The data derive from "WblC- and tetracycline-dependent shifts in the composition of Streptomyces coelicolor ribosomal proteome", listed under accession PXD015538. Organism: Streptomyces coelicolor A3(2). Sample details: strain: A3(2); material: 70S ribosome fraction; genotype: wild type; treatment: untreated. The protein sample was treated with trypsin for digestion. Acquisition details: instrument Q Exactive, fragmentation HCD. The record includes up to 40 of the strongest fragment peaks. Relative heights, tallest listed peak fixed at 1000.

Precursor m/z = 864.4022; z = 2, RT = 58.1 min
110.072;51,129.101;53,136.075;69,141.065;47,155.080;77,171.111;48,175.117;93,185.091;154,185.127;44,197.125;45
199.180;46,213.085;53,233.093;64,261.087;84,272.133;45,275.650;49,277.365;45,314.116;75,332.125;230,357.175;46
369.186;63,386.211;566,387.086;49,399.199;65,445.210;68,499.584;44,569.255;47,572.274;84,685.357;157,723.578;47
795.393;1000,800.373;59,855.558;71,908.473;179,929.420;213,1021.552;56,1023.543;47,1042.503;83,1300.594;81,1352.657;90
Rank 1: AGLDAEELEDLGEPGGR, 99%
Monoisotopic mass: 1726.8010 Da
Protein match: RNA helicase (SCO5166, Q9FBJ2)
Location: 384-400
Protein's organism: Streptomyces coelicolor
Fragment assignments: y1 +R 175.117, y4 +PGG 386.211, y6 +GE 572.274, y7 +L 685.357, y9 +ED 929.420, y10 +L 1042.503, y12 +EE 1300.594, y15 2+ +LDA 800.373, b4 357.175, y3-NH3 272.133, y4-NH3 369.186